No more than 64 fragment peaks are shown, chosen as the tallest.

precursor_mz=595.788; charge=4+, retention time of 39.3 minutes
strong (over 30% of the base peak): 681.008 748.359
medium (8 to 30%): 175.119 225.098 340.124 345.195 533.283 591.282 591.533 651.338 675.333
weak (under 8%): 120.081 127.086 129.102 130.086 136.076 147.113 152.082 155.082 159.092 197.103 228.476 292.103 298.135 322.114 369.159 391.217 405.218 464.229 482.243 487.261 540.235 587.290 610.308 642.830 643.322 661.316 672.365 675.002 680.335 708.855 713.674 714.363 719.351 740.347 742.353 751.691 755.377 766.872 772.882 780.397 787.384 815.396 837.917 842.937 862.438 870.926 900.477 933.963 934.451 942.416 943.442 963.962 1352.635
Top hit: HSDPWGRQDQQQLDRPFNR - 99%
PTMs: none
Molecular formula: C101H150N36O32
Calculated monoisotopic mass: 2379.1217 Da
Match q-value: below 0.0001
Protein: PHD finger protein 3 (PHF3, Q92576)
Protein positions: 1897-1915
Species: Homo sapiens
Order not fixed by the main ion series: P4-R7, Q10-D14, P16-N18
Peak identities:
- 175.119: y1
- 533.283: y4
- 345.195: y5^2
- 651.338: y10^2
- 708.855: y11^2
- 772.882: y12^2
- 681.008: y16^3
- 719.351: y17^3
- 748.359: y18^3
- 225.098: b2
- 340.124: b3
- 540.235: b9^2
- 787.384: y6-NH3
- 642.830: y10-NH3^2
- 870.926: y14-NH3^2
- 322.114: b3-H2O
- 197.103: a2
- 591.282: prec-H2O^4
- 591.533: prec-NH3^4
- 740.347: internal PWGRQD
- 120.081: F immonium
- 159.092: W immonium

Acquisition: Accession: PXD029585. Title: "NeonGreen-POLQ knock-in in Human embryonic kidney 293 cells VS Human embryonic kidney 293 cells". Taxon: Homo sapiens. Pull-down of endogenously NeonGreen-tagged DNA polymerase theta (Polθ) from nuclear extracts of HEK-293T knock-in cells to identify its binding partners, compared with the same beads incubated in extracts of untagged parental HEK cells. The study addresses how Polθ repairs DNA double-strand breaks in mitosis and interacts with homologous recombination proteins; three independent experiments were analysed. Recorded for this sample: strain: HEK-293T; material: nuclear extract; extract: mNeonGreen-Trap immunoprecipitation. Proteolytic enzyme: trypsin. Instrument used: Orbitrap Exploris 480. Fragmentation used: HCD.